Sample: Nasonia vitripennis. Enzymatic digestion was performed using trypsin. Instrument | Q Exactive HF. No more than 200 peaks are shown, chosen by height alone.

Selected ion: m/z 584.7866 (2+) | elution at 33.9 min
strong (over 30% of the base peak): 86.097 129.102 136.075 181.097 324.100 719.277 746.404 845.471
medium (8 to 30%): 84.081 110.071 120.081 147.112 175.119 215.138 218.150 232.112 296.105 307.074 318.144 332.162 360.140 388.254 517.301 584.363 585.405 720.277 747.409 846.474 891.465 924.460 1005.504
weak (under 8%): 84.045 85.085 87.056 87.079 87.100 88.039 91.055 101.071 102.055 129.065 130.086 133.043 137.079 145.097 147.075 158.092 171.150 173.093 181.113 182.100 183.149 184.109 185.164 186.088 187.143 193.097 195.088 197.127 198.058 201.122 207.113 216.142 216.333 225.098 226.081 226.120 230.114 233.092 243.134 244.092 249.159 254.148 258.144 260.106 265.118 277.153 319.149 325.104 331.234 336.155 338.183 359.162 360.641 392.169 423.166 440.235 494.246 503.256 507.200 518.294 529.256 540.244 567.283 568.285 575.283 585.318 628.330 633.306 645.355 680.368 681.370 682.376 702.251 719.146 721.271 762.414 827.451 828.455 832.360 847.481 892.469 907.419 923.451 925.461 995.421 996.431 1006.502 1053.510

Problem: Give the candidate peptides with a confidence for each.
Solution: YC[+57.0215]VTQEGLAK (0.99)

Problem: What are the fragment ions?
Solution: y(1) at 147.112, y(2) at 218.150, y(3) at 331.234, y(4) at 388.254, y(5) at 517.301, y(6) at 645.355, y(7) at 746.404, y(8) at 845.471, y(9) at 1005.504, y(9)^2 at 503.256, b(2) at 324.100, b(3) at 423.166, y(1)-H2O at 129.102, y(1)-NH3 at 130.086, y(2)-NH3 at 201.122, y(6)-NH3 at 628.330, y(8)-H2O at 827.451, y(9)-H2O^2 at 494.246, a(2) at 296.105, internal TQ at 230.114, internal C[+57.0215]V-CO at 232.112, internal C[+57.0215]V at 260.106, imm. E-H2O at 84.045, imm. K-NH3 at 84.081, imm. L/I at 86.097, imm. Q at 101.071, imm. E at 102.055, imm. C(cam) at 133.043, imm. Y at 136.075, imm. K-NH3 isotope at 85.085, imm. L/I isotope at 87.100, imm. Y isotope at 137.079, b(2) isotope at 325.104, y(7) isotope at 747.409, y(8)-H2O isotope at 828.455, y(8) isotope at 846.474, y(8) 2nd isotope at 847.481, y(9) isotope at 1006.502